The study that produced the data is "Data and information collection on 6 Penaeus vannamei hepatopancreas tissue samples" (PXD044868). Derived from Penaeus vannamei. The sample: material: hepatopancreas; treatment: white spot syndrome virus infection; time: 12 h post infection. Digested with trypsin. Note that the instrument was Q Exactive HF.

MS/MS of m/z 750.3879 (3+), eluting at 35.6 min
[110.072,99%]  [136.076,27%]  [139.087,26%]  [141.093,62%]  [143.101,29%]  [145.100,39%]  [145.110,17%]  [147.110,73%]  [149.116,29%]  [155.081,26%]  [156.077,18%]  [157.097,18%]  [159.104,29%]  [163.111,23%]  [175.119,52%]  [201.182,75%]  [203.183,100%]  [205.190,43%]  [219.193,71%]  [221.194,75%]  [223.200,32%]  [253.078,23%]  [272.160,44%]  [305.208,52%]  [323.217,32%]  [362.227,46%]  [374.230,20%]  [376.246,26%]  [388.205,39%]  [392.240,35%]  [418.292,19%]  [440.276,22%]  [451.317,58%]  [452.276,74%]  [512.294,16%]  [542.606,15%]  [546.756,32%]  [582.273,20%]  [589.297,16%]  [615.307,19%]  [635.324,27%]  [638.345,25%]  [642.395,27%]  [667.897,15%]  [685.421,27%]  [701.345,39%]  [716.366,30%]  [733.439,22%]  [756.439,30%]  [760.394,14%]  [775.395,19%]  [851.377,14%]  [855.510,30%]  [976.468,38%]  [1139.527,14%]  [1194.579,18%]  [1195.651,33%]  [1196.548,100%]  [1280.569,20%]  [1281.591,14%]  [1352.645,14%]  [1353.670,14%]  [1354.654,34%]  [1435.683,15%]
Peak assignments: 451.317 (y1+ +K[iTRAQ8plex]); 685.421 (y3+ +SF); 376.246 (b1+ +[iTRAQ8plex]-A); 638.345 (b3+ +FN[Deamidated]); 775.395 (b4+ +H); 388.205 (b4++); 546.756 (b7++ +MGE); 582.273 (b8++ +A); 635.324 (y9-NH3++); 110.072 (imm(H))
Top candidate: [iTRAQ8plex]-AFN[Deamidated]HMGEAQSSVSFK[iTRAQ8plex] [firm, 98%]
Elemental formula: C85[13C]14H153N25[15N]2O30S | Theoretical neutral mass: 2248.1408 Da | Matched intensity: 17% | Observed mass: 2248.142 Da